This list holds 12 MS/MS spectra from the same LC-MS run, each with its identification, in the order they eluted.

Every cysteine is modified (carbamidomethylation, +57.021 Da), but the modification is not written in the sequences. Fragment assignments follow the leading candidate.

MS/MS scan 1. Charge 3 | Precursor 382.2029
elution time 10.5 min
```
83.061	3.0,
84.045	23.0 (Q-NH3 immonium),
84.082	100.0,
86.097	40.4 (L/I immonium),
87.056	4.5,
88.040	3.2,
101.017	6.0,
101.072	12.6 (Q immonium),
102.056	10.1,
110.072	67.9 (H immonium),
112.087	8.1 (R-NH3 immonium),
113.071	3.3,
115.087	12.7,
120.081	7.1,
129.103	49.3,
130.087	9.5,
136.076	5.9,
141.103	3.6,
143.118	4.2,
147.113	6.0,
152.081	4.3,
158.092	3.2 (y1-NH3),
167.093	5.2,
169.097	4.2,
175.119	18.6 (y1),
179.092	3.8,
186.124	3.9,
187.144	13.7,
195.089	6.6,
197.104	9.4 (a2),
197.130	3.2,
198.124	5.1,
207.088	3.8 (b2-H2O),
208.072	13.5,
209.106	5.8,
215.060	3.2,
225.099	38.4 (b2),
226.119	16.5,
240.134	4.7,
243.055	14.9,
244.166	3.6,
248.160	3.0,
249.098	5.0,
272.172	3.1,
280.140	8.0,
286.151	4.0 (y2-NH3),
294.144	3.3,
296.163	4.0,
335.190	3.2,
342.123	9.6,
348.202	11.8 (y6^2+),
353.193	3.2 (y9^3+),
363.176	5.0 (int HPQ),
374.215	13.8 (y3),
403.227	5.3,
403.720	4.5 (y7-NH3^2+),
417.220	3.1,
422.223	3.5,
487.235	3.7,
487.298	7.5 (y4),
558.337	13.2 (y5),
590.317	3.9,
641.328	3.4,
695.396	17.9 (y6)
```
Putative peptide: SHPQHALAQR 0.99

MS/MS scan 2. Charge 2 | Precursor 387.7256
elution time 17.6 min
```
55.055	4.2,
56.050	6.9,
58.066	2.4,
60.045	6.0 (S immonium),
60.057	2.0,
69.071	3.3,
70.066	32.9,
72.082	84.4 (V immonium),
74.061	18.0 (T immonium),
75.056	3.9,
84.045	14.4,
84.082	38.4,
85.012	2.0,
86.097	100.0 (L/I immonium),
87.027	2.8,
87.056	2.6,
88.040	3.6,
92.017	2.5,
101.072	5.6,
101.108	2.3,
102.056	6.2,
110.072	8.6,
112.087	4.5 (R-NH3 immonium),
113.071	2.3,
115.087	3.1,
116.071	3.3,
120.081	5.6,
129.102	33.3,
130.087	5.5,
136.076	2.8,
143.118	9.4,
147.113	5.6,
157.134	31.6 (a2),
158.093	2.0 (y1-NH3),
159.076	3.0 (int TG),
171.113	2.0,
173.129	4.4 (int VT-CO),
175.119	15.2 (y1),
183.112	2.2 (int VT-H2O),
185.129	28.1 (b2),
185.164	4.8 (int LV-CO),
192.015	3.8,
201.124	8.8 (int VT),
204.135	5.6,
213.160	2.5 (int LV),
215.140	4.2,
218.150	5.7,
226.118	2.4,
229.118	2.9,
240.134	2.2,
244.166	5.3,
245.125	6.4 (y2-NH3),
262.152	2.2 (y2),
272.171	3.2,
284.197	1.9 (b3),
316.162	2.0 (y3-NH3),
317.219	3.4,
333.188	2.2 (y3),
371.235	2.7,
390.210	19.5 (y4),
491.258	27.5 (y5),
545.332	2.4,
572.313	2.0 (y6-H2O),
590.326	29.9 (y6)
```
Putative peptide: ALVTGASR 0.99

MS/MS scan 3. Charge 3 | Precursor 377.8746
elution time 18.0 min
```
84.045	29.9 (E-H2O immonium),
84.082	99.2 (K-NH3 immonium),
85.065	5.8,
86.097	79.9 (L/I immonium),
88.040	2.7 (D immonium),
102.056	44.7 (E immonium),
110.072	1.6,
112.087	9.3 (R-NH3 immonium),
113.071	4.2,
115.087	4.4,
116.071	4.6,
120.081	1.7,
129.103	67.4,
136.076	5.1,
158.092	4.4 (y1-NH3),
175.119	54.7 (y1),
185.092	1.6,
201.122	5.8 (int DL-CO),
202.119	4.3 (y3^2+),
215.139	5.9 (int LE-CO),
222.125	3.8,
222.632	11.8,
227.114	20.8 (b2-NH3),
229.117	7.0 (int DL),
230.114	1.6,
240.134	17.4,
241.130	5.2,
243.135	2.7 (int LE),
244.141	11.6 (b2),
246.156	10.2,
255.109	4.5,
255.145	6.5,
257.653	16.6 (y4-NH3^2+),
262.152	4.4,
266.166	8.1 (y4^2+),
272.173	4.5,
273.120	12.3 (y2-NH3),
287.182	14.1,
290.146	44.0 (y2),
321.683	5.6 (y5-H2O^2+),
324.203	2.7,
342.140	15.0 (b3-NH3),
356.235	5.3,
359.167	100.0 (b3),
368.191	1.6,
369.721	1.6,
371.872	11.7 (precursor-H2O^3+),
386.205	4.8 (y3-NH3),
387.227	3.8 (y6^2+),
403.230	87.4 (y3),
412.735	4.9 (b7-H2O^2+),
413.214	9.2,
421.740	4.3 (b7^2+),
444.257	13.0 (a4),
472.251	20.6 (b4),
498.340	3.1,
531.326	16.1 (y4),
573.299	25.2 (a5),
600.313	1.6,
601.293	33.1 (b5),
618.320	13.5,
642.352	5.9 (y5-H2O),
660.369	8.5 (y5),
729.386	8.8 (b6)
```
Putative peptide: SRDLEKLDR 0.99

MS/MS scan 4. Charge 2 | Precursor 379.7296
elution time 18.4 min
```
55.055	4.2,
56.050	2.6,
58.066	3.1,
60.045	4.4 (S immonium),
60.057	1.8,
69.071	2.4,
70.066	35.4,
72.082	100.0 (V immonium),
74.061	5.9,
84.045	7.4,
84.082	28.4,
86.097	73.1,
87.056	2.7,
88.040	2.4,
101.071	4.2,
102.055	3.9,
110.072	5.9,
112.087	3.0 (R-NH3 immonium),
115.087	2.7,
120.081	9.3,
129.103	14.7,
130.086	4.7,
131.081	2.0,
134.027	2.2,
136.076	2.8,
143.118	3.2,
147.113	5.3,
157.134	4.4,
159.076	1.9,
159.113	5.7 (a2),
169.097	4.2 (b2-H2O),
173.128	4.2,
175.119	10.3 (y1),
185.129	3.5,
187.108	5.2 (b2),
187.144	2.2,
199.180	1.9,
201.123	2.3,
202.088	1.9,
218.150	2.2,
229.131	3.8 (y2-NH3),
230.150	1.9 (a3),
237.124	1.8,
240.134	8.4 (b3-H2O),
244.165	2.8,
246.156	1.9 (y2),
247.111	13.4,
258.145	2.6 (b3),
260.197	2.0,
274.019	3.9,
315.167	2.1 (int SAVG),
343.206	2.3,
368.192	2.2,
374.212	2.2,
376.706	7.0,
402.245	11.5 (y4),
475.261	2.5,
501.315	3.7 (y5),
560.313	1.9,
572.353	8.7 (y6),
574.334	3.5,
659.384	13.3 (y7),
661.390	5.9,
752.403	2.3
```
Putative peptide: VSAVGVAR 0.99

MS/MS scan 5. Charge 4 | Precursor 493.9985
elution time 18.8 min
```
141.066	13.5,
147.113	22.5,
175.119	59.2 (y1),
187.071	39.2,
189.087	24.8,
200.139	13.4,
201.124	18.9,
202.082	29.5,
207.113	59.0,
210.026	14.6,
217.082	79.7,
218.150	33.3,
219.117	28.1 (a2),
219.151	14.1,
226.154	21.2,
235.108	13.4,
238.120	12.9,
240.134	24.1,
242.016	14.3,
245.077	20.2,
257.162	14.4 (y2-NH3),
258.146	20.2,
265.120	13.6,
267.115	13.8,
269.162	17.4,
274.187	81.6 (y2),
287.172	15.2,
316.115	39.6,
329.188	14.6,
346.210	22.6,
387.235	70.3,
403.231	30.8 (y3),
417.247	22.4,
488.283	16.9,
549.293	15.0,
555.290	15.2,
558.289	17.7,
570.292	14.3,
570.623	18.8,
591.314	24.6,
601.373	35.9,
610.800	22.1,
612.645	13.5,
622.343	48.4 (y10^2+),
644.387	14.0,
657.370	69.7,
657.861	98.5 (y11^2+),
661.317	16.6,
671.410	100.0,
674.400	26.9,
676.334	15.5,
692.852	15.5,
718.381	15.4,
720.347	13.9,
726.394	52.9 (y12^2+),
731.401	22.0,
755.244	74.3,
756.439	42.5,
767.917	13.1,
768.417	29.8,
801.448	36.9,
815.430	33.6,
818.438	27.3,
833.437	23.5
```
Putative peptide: M(ox)VQM(ox)HANAREEIKEVR 0.90
Apparently also in the isolation window: ADEALAAAQK, charge 2, m/z 494.26; its peaks: y1 147.113, b2 187.071, b3 316.115, y3 346.210, y4 417.247, y5 488.283, y6 601.373, y8 801.448

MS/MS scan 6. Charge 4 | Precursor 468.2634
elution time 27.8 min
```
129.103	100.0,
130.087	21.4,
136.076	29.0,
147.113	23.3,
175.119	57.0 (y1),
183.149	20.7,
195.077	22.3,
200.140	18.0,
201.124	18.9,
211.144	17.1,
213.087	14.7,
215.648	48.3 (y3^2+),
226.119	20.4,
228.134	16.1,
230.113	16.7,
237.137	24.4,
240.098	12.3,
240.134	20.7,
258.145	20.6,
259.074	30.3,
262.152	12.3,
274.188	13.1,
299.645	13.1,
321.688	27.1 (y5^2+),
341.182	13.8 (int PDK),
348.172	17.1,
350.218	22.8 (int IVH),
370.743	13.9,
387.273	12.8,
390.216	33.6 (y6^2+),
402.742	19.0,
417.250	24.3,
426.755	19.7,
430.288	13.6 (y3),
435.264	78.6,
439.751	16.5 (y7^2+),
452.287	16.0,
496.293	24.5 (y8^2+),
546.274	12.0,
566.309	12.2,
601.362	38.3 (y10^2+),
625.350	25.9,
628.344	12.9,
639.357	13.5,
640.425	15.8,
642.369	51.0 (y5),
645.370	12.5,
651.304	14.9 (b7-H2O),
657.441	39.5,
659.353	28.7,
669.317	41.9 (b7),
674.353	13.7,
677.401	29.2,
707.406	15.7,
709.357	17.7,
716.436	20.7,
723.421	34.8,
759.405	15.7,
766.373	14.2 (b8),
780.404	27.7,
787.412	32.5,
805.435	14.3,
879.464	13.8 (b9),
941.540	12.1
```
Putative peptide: APDKAADPIIVHPDVRR 0.99

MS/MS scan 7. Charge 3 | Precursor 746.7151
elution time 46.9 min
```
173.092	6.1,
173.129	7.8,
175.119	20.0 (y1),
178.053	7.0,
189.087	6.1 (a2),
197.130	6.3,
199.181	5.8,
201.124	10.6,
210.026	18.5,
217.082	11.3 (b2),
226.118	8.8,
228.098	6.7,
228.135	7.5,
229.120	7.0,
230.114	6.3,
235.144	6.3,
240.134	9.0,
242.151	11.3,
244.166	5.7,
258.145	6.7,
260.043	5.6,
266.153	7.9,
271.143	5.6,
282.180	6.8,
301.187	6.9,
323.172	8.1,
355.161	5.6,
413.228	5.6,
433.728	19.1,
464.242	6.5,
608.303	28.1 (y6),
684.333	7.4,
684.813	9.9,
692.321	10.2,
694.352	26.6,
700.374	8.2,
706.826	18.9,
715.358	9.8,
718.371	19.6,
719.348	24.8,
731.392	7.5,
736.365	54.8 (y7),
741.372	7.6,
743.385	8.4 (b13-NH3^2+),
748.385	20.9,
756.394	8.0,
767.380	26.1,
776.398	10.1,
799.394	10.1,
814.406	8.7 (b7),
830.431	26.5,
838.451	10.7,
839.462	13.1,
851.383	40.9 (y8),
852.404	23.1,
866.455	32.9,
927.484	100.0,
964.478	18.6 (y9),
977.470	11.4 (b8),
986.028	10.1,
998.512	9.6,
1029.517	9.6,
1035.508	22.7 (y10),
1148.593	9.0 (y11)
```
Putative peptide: TDIQNKNYIIALDQGTTSSR 0.99

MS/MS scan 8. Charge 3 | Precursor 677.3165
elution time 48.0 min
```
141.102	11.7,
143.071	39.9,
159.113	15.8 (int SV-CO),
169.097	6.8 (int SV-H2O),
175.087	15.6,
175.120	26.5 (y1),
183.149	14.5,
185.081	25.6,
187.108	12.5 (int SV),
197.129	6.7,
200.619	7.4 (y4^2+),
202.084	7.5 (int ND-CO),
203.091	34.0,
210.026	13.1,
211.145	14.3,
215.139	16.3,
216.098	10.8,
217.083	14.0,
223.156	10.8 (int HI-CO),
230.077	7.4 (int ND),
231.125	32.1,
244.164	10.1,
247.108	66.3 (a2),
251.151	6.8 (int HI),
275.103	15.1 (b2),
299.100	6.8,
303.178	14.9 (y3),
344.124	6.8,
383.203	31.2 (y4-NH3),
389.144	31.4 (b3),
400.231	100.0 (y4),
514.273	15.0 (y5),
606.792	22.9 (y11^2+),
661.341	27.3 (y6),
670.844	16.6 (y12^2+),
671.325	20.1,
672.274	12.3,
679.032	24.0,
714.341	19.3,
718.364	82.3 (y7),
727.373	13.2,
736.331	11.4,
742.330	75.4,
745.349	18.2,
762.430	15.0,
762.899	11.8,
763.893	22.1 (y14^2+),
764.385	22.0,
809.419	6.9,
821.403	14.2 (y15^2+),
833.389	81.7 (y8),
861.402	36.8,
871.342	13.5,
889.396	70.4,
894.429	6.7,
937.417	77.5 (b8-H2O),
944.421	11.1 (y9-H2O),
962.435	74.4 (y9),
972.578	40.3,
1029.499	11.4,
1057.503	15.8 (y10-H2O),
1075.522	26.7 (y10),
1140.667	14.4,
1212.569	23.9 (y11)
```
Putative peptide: (pyro)-QYNDSVKHIEDGFNPGAR 0.99

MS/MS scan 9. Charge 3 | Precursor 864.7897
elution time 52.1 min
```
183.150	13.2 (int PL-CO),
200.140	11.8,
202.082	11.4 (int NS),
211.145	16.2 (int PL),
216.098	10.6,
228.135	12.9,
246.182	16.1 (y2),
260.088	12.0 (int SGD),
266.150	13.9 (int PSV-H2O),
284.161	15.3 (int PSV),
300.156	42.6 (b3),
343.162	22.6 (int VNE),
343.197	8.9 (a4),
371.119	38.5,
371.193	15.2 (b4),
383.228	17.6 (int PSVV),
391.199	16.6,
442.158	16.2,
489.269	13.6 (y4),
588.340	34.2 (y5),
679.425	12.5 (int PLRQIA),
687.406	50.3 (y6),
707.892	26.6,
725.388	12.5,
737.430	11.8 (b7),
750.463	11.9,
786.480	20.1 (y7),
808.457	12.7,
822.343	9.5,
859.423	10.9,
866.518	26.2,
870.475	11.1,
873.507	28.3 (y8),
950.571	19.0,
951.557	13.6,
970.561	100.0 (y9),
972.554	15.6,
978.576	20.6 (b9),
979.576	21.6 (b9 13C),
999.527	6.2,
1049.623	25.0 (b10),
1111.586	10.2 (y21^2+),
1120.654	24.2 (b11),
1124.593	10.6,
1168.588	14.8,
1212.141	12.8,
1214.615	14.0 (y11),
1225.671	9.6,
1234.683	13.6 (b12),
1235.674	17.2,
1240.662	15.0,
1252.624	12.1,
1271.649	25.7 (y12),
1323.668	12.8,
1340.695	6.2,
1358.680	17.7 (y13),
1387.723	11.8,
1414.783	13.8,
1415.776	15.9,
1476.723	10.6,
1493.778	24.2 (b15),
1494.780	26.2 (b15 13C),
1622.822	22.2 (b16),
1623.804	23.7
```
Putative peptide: AVEAPLRQIAANSGDEPSVVVNEVK 0.99

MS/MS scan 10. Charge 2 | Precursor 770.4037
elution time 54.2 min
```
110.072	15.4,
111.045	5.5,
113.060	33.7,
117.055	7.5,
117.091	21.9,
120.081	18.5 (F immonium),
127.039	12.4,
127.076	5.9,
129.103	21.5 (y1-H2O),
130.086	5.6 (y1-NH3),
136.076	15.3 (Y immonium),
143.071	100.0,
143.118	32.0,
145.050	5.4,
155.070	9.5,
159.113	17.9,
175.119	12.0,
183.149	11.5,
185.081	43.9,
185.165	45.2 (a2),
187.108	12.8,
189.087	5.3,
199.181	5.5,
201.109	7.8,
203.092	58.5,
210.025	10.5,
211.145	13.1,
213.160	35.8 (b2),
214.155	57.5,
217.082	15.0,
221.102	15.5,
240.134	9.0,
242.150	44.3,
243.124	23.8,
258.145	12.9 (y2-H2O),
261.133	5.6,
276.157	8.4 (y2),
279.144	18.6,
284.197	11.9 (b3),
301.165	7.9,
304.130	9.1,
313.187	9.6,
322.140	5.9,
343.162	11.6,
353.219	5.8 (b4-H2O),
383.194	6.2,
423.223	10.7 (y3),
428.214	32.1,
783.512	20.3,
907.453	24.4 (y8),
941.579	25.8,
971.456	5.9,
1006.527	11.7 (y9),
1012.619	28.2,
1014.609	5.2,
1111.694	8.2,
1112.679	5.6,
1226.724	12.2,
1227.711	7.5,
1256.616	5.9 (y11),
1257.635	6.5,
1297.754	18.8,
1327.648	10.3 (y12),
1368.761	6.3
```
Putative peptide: VIASYVGENALFEK 0.90

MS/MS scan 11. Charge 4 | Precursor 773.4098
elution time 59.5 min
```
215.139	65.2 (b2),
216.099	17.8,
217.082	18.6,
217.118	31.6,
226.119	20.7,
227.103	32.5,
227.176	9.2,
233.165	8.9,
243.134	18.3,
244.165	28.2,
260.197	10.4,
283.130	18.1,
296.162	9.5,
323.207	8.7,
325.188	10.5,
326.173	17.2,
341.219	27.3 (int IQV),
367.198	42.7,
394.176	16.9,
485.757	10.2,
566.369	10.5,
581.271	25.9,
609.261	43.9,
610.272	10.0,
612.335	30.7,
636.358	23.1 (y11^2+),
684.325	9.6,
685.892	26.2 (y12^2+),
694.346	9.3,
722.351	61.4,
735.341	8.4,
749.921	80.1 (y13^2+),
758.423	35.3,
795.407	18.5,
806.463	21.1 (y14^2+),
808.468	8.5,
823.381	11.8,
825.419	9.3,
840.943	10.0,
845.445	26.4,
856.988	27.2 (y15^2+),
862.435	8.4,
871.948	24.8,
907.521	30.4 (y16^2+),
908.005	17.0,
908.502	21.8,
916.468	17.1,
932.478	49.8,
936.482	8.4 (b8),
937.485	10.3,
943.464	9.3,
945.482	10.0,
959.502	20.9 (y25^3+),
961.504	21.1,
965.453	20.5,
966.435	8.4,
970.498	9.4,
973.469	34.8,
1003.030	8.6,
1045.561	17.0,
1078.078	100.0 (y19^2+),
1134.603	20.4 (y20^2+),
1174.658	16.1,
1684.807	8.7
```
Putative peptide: TLIEDNHIPEDTTIQVLTQGREDLIAR 0.90

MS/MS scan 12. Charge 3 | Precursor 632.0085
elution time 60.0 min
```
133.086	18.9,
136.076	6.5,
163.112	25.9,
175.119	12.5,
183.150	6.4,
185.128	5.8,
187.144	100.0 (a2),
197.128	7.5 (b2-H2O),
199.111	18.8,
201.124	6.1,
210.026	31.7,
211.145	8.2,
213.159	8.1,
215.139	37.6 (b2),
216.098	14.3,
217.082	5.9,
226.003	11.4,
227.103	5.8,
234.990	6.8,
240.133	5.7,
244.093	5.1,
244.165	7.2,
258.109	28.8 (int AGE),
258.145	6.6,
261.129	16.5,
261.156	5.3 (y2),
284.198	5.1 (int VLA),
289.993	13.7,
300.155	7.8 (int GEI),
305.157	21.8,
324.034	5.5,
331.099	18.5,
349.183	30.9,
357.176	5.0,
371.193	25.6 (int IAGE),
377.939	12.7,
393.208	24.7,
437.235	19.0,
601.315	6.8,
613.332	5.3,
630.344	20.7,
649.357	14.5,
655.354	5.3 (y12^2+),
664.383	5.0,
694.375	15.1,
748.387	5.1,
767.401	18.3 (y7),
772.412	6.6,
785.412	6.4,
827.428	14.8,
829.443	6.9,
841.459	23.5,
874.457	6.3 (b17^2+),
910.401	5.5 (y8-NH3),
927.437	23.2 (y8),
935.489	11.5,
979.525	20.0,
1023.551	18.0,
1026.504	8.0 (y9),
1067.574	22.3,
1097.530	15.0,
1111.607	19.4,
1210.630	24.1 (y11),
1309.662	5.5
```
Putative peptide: TIAGEIVLAVCGSSFKNK 0.99

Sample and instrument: For digestion, trypsin was used. Instrument: Q Exactive HF (fragmentation by HCD).